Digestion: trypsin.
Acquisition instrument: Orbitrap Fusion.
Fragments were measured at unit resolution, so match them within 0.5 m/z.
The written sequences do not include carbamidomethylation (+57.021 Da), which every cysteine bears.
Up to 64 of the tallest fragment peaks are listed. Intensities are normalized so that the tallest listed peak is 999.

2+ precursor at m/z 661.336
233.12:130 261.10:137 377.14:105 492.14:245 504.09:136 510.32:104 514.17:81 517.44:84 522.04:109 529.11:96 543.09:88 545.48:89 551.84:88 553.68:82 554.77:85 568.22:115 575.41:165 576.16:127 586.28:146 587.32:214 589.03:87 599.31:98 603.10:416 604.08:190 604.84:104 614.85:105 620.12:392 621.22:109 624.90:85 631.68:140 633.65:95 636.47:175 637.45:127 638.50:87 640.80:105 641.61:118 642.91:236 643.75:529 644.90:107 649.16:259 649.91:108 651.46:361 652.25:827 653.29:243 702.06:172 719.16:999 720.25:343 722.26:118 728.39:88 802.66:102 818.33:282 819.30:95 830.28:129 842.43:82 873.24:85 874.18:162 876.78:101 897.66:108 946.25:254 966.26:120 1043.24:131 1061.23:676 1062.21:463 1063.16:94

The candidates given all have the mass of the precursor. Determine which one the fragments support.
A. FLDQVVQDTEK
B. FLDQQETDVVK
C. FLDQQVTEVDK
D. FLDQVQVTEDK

A, FLDQVVQDTEK. For the b and y ions, the match counts are 13 for A, 6 for B, 6 for C and 10 for D.

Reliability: firm
Fragment assignments: 377.14 y3 | 492.14 y4 | 620.12 y5 | 719.16 y6 | 818.33 y7 | 946.25 y8 | 1061.23 y9 | 261.10 b2 | 504.09 b4 | 603.10 b5 | 830.28 b7 | 233.12 a2 | 702.06 b6 or y6-NH3 | 652.25 parent-H2O++ | 604.08 b5 iso1 | 621.22 y5 iso1 | 720.25 y6 iso1 | 819.30 y7 iso1 | 1062.21 y9 iso1